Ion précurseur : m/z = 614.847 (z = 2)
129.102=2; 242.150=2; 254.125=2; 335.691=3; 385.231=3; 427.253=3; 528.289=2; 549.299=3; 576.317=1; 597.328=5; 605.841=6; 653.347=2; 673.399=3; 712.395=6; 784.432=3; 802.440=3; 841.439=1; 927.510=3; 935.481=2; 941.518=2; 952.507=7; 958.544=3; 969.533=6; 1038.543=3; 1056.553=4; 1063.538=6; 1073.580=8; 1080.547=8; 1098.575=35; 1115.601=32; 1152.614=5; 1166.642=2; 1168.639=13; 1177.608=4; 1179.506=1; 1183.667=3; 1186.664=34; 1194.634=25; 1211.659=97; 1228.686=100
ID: NRREREKQL
Match confidence: 90%
Calculated mass: 1227.6796 Da
Protein match: Zinc finger protein 330 (ZNF330, Q9Y3S2)
Measured neutral mass: 1227.679 Da
Stretches of unproven order: N1-R2
Fragment assignments: 1228.686 is precursor, 952.507 is b7-NH3, 712.395 is b5, 605.841 is precursor-H2O 2+, 969.533 is b7, 784.432 is y6-H2O, 802.440 is y6, 673.399 is y5, 549.299 is b8 2+, 958.544 is y7, 427.253 is b3, 254.125 is b2-NH3, 941.518 is y7-NH3, 242.150 is y2-H2O, 841.439 is b6

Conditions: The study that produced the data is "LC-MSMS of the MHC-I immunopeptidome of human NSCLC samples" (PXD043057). Sampled organism(s): Homo sapiens. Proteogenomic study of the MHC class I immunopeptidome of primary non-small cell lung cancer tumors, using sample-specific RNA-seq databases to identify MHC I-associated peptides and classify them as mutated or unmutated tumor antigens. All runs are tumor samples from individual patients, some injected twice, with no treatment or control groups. No enzymatic digestion preceded the measurement of these peptides. Instrument used: orbitrap.